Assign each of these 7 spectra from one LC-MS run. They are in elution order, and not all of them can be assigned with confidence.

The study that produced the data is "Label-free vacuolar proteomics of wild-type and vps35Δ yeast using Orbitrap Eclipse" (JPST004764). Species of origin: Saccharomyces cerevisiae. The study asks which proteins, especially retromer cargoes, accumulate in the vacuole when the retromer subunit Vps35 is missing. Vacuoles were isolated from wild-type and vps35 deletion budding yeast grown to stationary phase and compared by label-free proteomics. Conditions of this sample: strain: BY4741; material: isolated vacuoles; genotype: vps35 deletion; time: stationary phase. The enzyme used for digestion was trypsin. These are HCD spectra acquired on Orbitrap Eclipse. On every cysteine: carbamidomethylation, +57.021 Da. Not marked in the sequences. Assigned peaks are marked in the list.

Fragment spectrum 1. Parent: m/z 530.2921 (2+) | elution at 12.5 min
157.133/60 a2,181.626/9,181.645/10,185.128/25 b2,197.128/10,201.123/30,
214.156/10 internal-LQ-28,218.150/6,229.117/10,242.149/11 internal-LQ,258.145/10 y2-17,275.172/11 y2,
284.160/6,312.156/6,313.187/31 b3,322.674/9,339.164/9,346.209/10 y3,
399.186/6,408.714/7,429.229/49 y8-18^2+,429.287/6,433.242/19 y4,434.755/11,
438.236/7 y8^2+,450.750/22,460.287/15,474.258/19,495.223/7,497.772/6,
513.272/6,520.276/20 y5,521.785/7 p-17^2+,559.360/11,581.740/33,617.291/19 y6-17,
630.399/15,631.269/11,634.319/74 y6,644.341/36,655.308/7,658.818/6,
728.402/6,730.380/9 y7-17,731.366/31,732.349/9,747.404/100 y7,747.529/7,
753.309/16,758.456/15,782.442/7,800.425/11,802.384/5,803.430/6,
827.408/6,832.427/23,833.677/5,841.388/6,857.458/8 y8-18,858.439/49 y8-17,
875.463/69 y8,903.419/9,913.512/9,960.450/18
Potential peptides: {"ALQLNSSAQK": "99%"}
Modified residues: none
Elemental formula: C44H78N14O16
Error: -2.2 ppm

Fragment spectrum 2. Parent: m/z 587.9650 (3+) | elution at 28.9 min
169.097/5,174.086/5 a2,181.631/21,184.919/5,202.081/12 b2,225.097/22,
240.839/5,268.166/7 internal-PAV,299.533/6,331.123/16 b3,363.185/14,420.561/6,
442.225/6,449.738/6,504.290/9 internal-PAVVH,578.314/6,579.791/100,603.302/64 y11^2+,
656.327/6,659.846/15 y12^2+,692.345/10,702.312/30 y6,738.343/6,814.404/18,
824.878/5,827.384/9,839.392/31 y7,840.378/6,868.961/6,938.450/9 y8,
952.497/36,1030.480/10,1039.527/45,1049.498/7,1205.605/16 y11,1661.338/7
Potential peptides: {"NSEIIPAVVHPDSNNR": "90%"}
Modified residues: none
Elemental formula: C74H120N24O26
Error: -4.2 ppm

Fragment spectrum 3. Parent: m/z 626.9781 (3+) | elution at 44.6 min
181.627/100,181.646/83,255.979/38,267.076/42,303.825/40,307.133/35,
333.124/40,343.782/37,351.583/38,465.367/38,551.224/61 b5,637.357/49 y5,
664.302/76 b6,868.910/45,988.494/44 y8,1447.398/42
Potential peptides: {"PHSDNLLNSTYLTFEK": "90%"}
Modified residues: none
Elemental formula: C84H127N21O28
Error: -1.8 ppm

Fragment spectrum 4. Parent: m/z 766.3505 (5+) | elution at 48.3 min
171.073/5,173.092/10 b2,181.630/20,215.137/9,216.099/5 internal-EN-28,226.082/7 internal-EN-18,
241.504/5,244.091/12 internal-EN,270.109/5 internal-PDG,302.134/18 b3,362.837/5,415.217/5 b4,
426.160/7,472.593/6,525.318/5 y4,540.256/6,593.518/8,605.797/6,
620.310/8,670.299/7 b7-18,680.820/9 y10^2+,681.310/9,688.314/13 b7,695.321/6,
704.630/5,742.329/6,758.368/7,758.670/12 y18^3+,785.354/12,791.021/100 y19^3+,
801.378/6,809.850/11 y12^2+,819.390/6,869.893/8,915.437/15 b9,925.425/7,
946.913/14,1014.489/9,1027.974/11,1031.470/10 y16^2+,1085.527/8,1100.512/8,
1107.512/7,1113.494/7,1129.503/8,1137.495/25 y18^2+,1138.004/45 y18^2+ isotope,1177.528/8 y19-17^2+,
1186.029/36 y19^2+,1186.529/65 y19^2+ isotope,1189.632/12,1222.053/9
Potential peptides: {"TAEIGSEINVENEAPPDGLSWEEWHMDHEHQLK": "90%"}
Modified residues: none
Elemental formula: C166H243N45O58S
Error: -0.2 ppm

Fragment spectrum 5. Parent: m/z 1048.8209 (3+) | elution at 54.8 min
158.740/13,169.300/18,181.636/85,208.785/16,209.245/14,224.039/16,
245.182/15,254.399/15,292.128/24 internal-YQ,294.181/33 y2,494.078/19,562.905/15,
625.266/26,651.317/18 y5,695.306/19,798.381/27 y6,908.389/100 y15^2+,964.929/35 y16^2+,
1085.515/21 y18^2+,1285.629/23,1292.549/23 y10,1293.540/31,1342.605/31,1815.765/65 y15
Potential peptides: {"IGYQNN(deam)GNIQIIPTTSHTDYDFNQDFK": "60%", "IGYQN(deam)NGNIQIIPTTSHTDYDFNQDFK": "15%", "IGYQNNGN(deam)IQIIPTTSHTDYDFNQDFK": "10%"}

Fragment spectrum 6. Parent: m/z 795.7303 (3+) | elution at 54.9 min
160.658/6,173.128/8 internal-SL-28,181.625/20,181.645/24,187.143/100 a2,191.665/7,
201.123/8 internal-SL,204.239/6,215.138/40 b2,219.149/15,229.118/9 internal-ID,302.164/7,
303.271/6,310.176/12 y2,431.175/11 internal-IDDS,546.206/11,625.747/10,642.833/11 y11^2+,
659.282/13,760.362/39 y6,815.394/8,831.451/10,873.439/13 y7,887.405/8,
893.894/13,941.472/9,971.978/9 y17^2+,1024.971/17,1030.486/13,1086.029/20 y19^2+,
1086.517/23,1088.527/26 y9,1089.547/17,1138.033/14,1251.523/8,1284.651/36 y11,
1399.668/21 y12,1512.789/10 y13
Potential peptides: {"TIIDDSLDIDPVSQLPTHDYK": "90%"}
Modified residues: none
Elemental formula: C105H165N25O38
Error: -2.4 ppm

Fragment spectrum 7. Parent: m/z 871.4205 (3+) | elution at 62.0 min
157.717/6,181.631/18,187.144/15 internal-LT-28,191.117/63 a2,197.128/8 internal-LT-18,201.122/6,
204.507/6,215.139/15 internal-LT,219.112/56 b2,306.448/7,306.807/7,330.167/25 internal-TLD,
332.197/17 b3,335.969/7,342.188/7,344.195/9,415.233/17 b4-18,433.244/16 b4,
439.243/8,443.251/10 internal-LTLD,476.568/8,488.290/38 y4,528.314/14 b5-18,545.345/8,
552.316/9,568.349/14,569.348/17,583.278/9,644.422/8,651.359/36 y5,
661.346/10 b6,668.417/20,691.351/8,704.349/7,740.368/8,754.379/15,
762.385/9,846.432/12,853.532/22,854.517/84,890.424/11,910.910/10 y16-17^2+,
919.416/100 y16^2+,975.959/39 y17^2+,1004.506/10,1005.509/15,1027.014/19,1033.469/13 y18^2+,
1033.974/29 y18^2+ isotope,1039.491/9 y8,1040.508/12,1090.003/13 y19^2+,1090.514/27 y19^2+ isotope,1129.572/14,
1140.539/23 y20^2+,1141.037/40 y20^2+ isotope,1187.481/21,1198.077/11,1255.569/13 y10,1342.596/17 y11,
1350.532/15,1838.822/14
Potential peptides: {"AFLTLDLPGFGHSSEWSDYPMLK picked at isotope +1": "99%"}
Modified residues: none
Elemental formula: C122H175N27O35S